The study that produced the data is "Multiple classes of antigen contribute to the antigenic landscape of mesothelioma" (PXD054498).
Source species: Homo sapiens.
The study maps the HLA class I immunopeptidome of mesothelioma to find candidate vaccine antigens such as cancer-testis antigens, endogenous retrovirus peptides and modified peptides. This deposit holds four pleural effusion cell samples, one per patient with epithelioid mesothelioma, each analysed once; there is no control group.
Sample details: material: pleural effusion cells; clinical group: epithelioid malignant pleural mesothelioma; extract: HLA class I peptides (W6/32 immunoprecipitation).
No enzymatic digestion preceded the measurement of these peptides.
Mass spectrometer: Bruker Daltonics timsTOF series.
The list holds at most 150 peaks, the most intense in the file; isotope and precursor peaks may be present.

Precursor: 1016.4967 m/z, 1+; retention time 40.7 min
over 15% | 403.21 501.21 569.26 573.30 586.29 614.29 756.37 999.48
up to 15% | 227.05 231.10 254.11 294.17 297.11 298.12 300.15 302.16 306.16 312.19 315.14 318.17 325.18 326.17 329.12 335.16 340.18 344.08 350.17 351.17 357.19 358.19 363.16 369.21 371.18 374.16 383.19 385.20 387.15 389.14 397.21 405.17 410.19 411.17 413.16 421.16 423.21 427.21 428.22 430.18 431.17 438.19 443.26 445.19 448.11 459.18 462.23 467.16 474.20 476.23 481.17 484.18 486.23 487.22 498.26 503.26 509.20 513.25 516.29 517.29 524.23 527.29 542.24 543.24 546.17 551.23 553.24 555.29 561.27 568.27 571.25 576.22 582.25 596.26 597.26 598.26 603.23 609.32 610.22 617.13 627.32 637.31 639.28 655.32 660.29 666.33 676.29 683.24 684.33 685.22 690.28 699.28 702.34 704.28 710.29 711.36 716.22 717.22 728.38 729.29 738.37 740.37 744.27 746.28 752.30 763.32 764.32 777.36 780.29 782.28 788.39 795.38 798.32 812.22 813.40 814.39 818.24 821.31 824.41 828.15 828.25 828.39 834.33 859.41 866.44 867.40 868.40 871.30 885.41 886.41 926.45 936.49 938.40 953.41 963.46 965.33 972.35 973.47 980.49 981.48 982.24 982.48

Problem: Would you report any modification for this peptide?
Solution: No, none to report.

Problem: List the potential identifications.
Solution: WQDALPSSL [0.99]

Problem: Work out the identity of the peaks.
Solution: y3+ +SSL (306.16) | y4+ +P (403.21) | y5+ +L (516.29) | y7+ +DA (702.34) | b2+ +WQ (315.14) | b3+ +D (430.18) | b4+ +A (501.21) | b5+ +L (614.29) | b6+ +P (711.36) | b8+ +SS (885.41) | y4-H2O+ (385.20) | y7-H2O+ (684.33) | y8-NH3+ (813.40) | b4-NH3+ (484.18) | b5-H2O+ (596.26) | b5-NH3+ (597.26) | b8-H2O+ (867.40) | a5+ (586.29) | parent-NH3+ (999.48) | int DAL (300.15) | int ALPS (369.21) | int DALP (397.21) | int QDAL (428.22) | b3+ isotope (431.17) | b8-H2O+ isotope (868.40)

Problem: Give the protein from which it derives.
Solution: tRNA (32-2'-O)-methyltransferase regulator THADA (THADA, Q6YHU6), residues 857 to 865.

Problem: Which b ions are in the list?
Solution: b2, b3, b4, b5, b6 and b8.

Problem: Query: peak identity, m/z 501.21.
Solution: m/z 501.21 = b4+; the first 4 residues (WQDA), charge 1+.